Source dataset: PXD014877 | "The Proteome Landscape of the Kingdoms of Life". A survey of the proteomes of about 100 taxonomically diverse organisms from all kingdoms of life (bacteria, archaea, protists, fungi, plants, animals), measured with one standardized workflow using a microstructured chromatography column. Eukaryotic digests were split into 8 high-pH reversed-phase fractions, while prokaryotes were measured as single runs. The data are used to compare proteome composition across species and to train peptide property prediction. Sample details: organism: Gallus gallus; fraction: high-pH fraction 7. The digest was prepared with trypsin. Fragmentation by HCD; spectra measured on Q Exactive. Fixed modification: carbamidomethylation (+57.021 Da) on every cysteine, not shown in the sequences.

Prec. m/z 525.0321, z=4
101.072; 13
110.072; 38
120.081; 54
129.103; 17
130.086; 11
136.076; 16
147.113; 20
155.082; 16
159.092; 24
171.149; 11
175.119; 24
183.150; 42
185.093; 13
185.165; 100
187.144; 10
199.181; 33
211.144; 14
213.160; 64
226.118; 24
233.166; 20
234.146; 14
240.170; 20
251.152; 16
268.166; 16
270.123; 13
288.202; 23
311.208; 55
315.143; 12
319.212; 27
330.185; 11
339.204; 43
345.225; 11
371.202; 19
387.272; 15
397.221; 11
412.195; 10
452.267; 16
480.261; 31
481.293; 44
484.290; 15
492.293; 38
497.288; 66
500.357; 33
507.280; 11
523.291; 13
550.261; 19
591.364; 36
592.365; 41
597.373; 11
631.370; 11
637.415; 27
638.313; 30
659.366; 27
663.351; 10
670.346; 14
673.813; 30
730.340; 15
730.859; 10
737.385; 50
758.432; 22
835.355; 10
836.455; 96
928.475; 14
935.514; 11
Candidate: ASLHLHVPSVQSDELLHSK, probability 90%
Error: -1.0 ppm | Bond coverage: 8 of 18 | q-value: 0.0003 | Neutral mass: 2096.099 Da
Assignments:
immonium H 110.072
y13^3 480.261
b6 659.366
b7 758.432
y1 147.113
y3 371.202
y1-H2O 129.103
y4 484.290
y2 234.146
y8 928.475
y12^2 670.346
immonium Q 101.072
a6 631.370
b6^2 330.185
y5 597.373
y1-NH3 130.086